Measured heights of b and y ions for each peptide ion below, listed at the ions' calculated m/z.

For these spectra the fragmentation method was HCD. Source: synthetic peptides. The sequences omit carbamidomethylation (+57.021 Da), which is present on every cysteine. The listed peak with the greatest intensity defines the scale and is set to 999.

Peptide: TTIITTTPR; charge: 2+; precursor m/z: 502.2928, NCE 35
175.119	308	y1
203.103	334	b2
272.172	183	y2
316.187	92	b3
373.219	90	y3
474.267	244	y4
575.315	999	y5
688.399	896	y6
801.483	406	y7

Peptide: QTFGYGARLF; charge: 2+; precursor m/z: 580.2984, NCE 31
166.086	49	y1
230.114	185	b2
279.170	31	y2
363.700	39	y6^2+
377.182	24	b3
392.211	1	y7^2+
434.203	11	b4
435.271	64	y3
441.217	13	b8^2+
465.745	21	y8^2+
497.759	59	b9^2+
506.309	97	y4
563.330	999	y5
597.267	2	b5
726.393	263	y6
783.415	625	y7
881.426	6	b8
930.483	548	y8
994.510	1	b9
1031.531	72	y9

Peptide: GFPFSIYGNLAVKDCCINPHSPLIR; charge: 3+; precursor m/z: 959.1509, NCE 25
175.119	195	y1
302.150	146	b3
498.340	166	y4
649.334	179	b6
683.840	256	y11^2+
819.484	322	y7
854.935	148	y14^2+
946.995	196	y16^2+
1032.527	675	y18^2+
1114.059	999	y19^2+
1170.601	316	y20^2+
1214.117	321	y21^2+
1287.651	171	y22^2+
1336.178	155	y23^2+

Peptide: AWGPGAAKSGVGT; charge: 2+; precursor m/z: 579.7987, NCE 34
120.066	207	y1
177.087	278	y2
258.124	668	b2
276.155	10	y3
315.145	133	b3
333.177	10	y4
412.198	33	b4
420.209	40	y5
422.730	999	y10^2+
451.241	161	y11^2+
469.219	37	b5
540.257	61	b6
544.280	21	y12^2+
548.304	299	y6
611.294	26	b7
619.341	489	y7
690.378	179	y8
747.400	502	y9
826.421	46	b9
844.452	358	y10
883.442	131	b10
901.474	784	y11
982.510	55	b11
1039.532	9	b12

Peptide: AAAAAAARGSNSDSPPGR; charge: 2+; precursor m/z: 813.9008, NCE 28
175.119	41	y1
214.119	24	b3
285.156	28	b4
356.193	35	b5
356.198	35	b9^2+
426.246	117	y4
427.230	48	b6
513.278	999	y5
654.368	28	b8
778.382	27	y17^2+
973.433	69	y10
1114.524	906	b13
1201.556	169	b14
1452.683	38	b17

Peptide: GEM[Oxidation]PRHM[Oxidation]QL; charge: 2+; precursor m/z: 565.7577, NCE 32
132.102	78	y1
187.071	684	b2
260.160	250	y2
334.107	292	b3
362.663	213	b6^2+
399.208	220	y6^2+
407.196	325	y3
436.181	362	b7^2+
472.726	371	y7^2+
500.210	675	b8^2+
544.255	127	y4
587.261	224	b5
700.356	63	y5
724.320	591	b6
797.409	999	y6
871.355	261	b7
944.444	120	y7

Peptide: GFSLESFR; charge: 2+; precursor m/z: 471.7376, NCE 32
175.119	139	y1
205.097	307	b2
269.635	1	y4^2+
292.129	141	b3
322.187	50	y2
326.177	15	y5^2+
369.693	3	y6^2+
405.213	2	b4
409.219	368	y3
443.227	3	y7^2+
534.256	1	b5
538.262	763	y4
651.346	334	y5
738.378	999	y6

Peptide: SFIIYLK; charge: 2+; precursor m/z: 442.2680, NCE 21
147.113	39	y1
235.108	471	b2
260.197	45	y2
325.218	55	y5^2+
348.192	87	b3
398.752	42	y6^2+
423.260	93	y3
461.276	15	b4
536.344	335	y4
624.339	12	b5
649.428	999	y5
796.497	31	y6